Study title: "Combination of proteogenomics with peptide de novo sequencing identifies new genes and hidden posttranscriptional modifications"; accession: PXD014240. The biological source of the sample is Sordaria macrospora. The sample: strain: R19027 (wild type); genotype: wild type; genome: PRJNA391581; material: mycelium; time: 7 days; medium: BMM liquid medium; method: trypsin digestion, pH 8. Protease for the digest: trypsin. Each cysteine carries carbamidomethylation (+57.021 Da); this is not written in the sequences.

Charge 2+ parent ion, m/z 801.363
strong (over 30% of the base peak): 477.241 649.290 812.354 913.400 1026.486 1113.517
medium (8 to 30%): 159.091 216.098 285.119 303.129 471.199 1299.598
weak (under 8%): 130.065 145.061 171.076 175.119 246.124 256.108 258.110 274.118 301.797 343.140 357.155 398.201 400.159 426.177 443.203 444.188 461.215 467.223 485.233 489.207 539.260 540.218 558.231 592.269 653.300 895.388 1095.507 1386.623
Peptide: SGASWSITYGDGSASR (very strong, 99%)
Share of listed intensity explained: 89%
From protein: Putative aspartyl protease (etp, Q870M3)
Observed mass: 1600.711 Da
Termini: one end was not made by the enzyme
Residues the ladder does not order: S1-G2, G12-S15
Fragment ions: 175.119 is y1; 477.241 is y5; 592.269 is y6; 649.290 is y7; 812.354 is y8; 913.400 is y9; 1026.486 is y10; 1113.517 is y11; 1299.598 is y12; 1386.623 is y13; 145.061 is b2; 216.098 is b3; 303.129 is b4; 489.207 is b5; 895.388 is y9-H2O; 1095.507 is y11-H2O; 285.119 is b4-H2O; 471.199 is b5-H2O; 558.231 is b6-H2O; 461.215 is a5; 246.124 is int SW-CO; 256.108 is int SW-H2O; 274.118 is int SW; 159.091 is imm(W)